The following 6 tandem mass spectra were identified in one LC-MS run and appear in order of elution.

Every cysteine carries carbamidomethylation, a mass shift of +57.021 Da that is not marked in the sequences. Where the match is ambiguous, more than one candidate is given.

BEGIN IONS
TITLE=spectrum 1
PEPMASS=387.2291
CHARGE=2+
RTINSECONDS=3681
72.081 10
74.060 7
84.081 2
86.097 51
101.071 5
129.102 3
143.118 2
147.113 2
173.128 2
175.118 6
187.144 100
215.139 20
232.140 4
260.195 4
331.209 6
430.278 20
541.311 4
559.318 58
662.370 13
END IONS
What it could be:
1. TLEVVGR | 0.99
Mods: none
Error: -0.8 ppm
Cleavages seen: 5 of 6
Explained peaks: {"a2+": 187.144, "y5+": 559.318, "imm. L/I": 86.097, "b2+": 215.139, "y4+": 430.278, "imm. V": 72.081, "a1+": 74.060, "y3+": 331.209, "y1+": 175.118, "y5-H2O+": 541.311, "y2+": 232.140}

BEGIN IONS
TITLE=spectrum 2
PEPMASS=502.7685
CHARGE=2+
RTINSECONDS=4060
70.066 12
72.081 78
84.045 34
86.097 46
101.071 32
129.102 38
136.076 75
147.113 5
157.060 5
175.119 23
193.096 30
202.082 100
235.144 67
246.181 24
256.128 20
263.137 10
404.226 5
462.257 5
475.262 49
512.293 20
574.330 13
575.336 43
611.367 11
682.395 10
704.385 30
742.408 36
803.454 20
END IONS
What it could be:
1. SNVELTDVK | 0.99
Mods: none
Error: +3.8 ppm
Cleavages seen: 6 of 8
Explained peaks: {"b2+": 202.082, "imm. V": 72.081, "imm. L/I": 86.097, "y5+": 575.336, "y1-H2O+": 129.102, "imm. E-H2O": 84.045, "y6+": 704.385, "y2+": 246.181, "y7+": 803.454, "y1+": 147.113, "y4+": 462.257}

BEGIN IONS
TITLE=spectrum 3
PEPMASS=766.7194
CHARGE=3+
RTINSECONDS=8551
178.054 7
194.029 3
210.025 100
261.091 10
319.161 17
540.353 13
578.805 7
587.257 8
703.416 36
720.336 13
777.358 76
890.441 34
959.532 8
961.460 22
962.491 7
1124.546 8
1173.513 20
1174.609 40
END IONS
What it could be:
1. KGGVVVYPTDSAYALGCQIGDK | 0.90
Mods: only the fixed ones
Error: +0.1 ppm
Cleavages seen: 7 of 21
Explained peaks: {"y7+": 777.358, "b12+": 1174.609, "b7+": 703.416, "y8+": 890.441, "y3+": 319.161, "b6+": 540.353, "y6+": 720.336, "y10+": 1124.546, "b12-H2O++": 578.805}

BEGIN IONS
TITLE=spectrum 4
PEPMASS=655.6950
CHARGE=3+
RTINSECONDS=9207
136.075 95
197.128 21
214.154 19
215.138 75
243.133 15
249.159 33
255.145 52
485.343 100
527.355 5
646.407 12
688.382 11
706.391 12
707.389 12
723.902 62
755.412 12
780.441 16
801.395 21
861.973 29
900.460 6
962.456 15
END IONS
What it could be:
1. ELYIASNAFKLDDPKLK | 0.90
Mods: none
Error: +0.7 ppm
Cleavages seen: 5 of 16
Explained peaks: {"y4+": 485.343, "imm. Y": 136.075, "a2+": 215.138, "y13++": 723.902, "y15++": 861.973, "y14++": 780.441, "b2+": 243.133, "y12++": 688.382}

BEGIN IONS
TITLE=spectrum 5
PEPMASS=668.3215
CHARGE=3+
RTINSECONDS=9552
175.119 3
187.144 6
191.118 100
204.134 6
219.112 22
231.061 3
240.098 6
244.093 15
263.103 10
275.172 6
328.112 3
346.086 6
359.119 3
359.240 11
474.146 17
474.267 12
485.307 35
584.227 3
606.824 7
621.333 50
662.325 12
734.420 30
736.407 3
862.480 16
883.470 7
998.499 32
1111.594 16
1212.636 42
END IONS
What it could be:
1. AFDDDQVTIDFNHPLAGK | 0.99
Mods: none
Error: -0.3 ppm
Cleavages seen: 9 of 17
Explained peaks: {"a2+": 191.118, "y11+": 1212.636, "y5+": 485.307, "y9+": 998.499, "b2+": 219.112, "int(DDDQ)": 474.146, "y10+": 1111.594, "int(DQ)": 244.093, "precursor-H2O+++": 662.325, "int(FD)": 263.103, "y11++": 606.824, "y8+": 883.470, "y3+": 275.172, "int(DDD)": 346.086, "y2+": 204.134, "y7+": 736.407, "int(DDQ)": 359.119, "int(DD)": 231.061}

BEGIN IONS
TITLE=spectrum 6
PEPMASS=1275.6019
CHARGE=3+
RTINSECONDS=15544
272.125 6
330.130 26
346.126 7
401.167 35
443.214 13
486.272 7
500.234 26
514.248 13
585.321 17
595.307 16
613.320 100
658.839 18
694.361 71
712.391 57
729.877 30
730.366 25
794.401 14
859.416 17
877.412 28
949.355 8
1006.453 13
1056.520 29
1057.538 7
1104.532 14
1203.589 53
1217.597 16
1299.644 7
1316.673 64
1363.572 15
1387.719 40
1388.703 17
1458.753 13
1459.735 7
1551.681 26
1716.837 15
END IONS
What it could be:
1. EIAEGIVTNEFIAAEEIVTEDPVFAAFEDENNEAV | 0.90
Mods: none
Error: -0.0 ppm
Cleavages seen: 11 of 34
Explained peaks: {"b6+": 613.320, "b12+": 1316.673, "b7+": 712.391, "b11+": 1203.589, "b13+": 1387.719, "int(AAEE)": 401.167, "b10+": 1056.520, "b5+": 500.234, "y14+": 1551.681, "int(AEE)": 330.130, "a6+": 585.321, "b6-H2O+": 595.307, "b16+": 1716.837, "b14+": 1458.753, "b4+": 443.214, "b12-NH3+": 1299.644, "int(TED)": 346.126, "int(PVFAA)": 486.272, "int(AAE)": 272.125}

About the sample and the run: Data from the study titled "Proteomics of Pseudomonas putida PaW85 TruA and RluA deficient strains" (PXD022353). Sample: Pseudomonas putida KT2440. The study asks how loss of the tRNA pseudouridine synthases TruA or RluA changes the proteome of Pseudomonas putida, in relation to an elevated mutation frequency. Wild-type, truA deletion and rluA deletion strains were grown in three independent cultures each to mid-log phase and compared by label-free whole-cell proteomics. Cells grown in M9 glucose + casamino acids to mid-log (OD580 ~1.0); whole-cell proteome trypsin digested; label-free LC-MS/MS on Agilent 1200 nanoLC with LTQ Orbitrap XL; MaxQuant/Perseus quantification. Recorded for this sample: strain: PaW85 (KT2440 isogenic); material: whole cells; genotype: rluA deletion; medium: M9 glucose + casamino acids; time: mid-log phase. For digestion, trypsin was used. Instrument used: LTQ Orbitrap XL.